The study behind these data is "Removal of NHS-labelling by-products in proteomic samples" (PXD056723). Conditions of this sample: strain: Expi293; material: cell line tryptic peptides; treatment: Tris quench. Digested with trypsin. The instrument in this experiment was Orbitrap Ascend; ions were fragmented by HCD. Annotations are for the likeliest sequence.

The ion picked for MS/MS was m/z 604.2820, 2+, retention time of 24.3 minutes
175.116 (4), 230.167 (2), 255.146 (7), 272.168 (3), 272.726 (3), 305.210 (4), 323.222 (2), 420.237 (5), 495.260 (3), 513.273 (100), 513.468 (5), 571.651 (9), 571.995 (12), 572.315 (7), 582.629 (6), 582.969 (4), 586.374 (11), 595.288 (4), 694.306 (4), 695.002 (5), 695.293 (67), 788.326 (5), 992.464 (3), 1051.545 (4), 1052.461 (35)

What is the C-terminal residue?
It is arginine (R).

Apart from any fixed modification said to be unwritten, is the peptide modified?
Affirmative: a TMTpro tag on the N-terminus and carbamidomethylation on C2.

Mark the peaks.
175.116 is y1 +R | 272.168 is y2 +P | 513.273 is y5 +PGS | 788.326 is y7 +C(cam)D | 420.237 is b1 +(tmtpro)-D | 695.293 is b3 +C(cam)D | 255.146 is y2-NH3 | 495.260 is y5-H2O | 305.210 is tag ion

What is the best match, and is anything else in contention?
{"(tmtpro)-DC(cam)DPGSPR": "99%"}

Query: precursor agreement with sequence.
The theoretical value, m/z 604.2885, yields a relative error of -10.7 ppm.

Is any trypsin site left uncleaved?
It has none.

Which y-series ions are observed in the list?
y1, y2, y5 and y7.